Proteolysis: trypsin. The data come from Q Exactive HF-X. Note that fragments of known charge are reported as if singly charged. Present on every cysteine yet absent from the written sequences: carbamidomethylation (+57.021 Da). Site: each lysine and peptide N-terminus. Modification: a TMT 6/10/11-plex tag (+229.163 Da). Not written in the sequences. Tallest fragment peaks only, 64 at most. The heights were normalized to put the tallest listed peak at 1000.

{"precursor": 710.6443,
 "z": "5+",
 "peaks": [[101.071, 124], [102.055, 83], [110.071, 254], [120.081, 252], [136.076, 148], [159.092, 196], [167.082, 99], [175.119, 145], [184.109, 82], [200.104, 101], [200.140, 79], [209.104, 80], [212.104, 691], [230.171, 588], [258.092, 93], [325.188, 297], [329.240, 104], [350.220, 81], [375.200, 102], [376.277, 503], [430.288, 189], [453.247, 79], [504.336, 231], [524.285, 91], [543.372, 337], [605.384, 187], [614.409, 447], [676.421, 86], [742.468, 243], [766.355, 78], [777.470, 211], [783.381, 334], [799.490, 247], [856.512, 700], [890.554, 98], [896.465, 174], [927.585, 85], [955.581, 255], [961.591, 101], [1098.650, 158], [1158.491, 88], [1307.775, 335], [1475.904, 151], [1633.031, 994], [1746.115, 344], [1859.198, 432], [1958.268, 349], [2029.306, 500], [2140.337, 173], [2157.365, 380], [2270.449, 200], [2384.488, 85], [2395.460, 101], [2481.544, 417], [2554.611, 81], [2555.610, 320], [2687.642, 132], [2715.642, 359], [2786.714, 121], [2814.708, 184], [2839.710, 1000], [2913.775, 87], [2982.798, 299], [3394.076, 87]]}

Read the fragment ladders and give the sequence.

The precursor m/z of 710.6443 at charge 5+ translates to a neutral mass of 3548.185 Da.

y ladder from the C-terminus, baseline water + proton = 19.018:
y1 376.277: +357.259 = K(+229.16)
y2 504.336: +128.059 = Q
y? 1633.031: +1128.695 = a stretch of undetermined residues
y? 1746.115: +113.084 = L/I
y? 1859.198: +113.083 = L/I
y? 1958.268: +99.070 = V
y? 2029.306: +71.038 = A
y? 2157.365: +128.059 = Q
y? 2270.449: +113.084 = L/I
y? 2384.488: +114.039 = N
y? 2481.544: +97.056 = P
From the final y ion to the whole peptide (MH+): 1067.65 = a stretch of undetermined residues

Reading from the N-terminal end, the b series starts at a proton (1.007):
b1 329.240: +328.233 = V with the terminal +229.16
b2 430.288: +101.048 = T
b3 543.372: +113.084 = L/I
b4 614.409: +71.037 = A
b5 742.468: +128.059 = Q
b6 799.490: +57.022 = G
b7 856.512: +57.022 = G
b8 955.581: +99.069 = V

Joining the ladders at b 955.581 and y 2481.544: 113.07 = L/I

That gives VTLAQGGVLPNLQAVLL(1128.695 Da)QK; these steps do not settle the rest. L is written for L/I.

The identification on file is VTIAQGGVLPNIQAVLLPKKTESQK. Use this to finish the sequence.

1128.695 = PK(tmt)K(tmt)TES (calculated 1128.691)
Peptide mass: 3548.184 Da (calculated).

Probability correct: 0.99
Matched peaks: imm Q at 101.071 | imm E at 102.055 | int. PN-CO at 184.109 | int. AQ at 200.104 | int. PN at 212.104 | tag ion at 230.171 | int. LPN at 325.188 | b1 at 329.240 | y1 at 376.277 | b2 at 430.288 | int. PNIQ at 453.247 | y2 at 504.336 | int. PNIQA at 524.285 | b3 at 543.372 | b4 at 614.409 | b5 at 742.468 | b6 at 799.490 | b7 at 856.512 | a8 at 927.585 | b8 at 955.581 | y8 at 1633.031 | y9 at 1746.115 | y10 at 1859.198 | y11 at 1958.268 | y12 at 2029.306 | y13-NH3 at 2140.337 | y13 at 2157.365 | y14 at 2270.449 | y15 at 2384.488 | y16 at 2481.544